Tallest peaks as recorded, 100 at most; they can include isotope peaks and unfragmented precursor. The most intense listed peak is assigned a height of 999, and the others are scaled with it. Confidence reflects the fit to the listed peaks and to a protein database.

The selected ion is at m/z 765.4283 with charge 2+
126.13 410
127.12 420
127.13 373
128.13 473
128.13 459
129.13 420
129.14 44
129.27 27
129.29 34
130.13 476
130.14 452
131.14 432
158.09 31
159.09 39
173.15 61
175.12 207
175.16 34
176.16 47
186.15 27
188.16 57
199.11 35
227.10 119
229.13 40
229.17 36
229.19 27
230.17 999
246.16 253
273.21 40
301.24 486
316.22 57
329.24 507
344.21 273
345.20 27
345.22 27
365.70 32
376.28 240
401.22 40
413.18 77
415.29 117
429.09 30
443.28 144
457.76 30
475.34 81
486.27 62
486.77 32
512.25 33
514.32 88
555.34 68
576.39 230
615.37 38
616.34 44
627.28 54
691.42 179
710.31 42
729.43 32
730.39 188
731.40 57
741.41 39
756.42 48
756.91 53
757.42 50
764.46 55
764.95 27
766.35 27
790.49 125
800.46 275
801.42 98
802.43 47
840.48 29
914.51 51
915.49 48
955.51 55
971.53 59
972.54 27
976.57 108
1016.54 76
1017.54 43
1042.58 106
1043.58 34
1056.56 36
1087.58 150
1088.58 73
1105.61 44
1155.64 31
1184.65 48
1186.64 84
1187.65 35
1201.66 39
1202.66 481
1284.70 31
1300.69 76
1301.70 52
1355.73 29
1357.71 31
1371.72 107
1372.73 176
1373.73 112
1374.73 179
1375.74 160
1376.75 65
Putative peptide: (+229.16)-NVATDALGALEAR
Chance of being right: 0.99
Not ruled out: none
PTMs: a TMT 6/10/11-plex tag on the N-terminus
Mass error: +0.5 ppm
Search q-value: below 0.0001
Protein's organism: Rattus norvegicus
Precursor neutral mass: 1528.842 Da
Stretches of unproven order: none
Fragment ions:
  126.13 tag reporter
  127.12 tag reporter
  127.13 tag reporter
  128.13 tag reporter
  128.13 tag reporter
  129.13 tag reporter
  129.14 tag reporter
  130.13 tag reporter
  130.14 tag reporter
  131.14 tag reporter
  158.09 y1-NH3
  175.12 y1
  229.13 y2-NH3
  230.17 intact tag
  246.16 y2
  316.22 a1
  344.21 b1
  345.22 b1 13C
  415.29 a2
  443.28 b2
  514.32 b3
  615.37 b4
  616.34 y6
  729.43 y7
  730.39 b5
  731.40 b5 13C
  756.42 precursor-H2O++
  756.91 precursor-NH3++
  757.42 precursor-NH3++ 13C
  800.46 y8
  914.51 b7
  915.49 y9
  971.53 b8
  972.54 b8 13C
  1016.54 y10
  1017.54 y10 13C
  1042.58 b9
  1043.58 b9 13C
  1087.58 y11
  1088.58 y11 13C
  1155.64 b10
  1186.64 y12
  1187.65 y12 13C
  1284.70 b11
  1355.73 b12

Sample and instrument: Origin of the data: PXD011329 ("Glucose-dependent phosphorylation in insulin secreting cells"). This sample is of Rattus norvegicus origin. Sample details: strain: INS-1E; material: cell lysate; medium: Krebs-Ringer bicarbonate HEPES buffer; multiplexed conditions: high glucose 16.7 mM and low glucose 2.5 mM at 5, 30 and 60 min. Protein digestion was performed with trypsin. The instrument used was LTQ Orbitrap Elite.